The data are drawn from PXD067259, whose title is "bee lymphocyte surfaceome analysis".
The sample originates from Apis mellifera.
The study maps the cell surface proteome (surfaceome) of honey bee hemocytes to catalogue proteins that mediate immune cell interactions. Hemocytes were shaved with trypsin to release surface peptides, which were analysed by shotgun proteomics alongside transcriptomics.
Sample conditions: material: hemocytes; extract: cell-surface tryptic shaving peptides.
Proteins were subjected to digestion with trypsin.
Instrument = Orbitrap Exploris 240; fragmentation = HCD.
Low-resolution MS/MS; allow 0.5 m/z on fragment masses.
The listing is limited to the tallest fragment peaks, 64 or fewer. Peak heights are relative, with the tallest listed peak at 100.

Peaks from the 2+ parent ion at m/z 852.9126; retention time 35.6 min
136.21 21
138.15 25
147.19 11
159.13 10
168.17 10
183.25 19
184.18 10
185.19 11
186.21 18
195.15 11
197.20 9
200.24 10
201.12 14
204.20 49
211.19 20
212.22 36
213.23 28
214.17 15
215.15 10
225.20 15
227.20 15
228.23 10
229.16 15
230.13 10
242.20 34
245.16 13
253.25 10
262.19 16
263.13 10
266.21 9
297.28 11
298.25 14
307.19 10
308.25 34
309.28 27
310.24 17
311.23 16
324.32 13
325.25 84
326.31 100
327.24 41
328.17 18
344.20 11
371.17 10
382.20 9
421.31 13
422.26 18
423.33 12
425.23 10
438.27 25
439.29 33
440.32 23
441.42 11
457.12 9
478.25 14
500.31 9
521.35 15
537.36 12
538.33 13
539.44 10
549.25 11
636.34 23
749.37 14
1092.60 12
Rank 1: LQEEIDEVLSASEDK (confidence 0.90)
PTMs: none
Elemental formula: C71H117N17O31
Theoretical neutral mass: 1703.8101 Da
Precursor error: +0.3 ppm
Share of listed intensity explained: 15%
Protein match: Cytochrome P450 9e2 (410492, A0A7M7GTV9)
Position in protein: 330-344
Organism: Apis mellifera
Residues the ladder does not order: L1-Q2, D6-V8, S12-E13
Matched peaks: 147.19 is y1 | 262.19 is y2 | 478.25 is y4 | 549.25 is y5 | 636.34 is y6 | 749.37 is y7 | 1092.60 is y10 | 242.20 is b2 | 371.17 is b3 | 500.31 is b4 | 245.16 is y2-NH3 | 225.20 is b2-NH3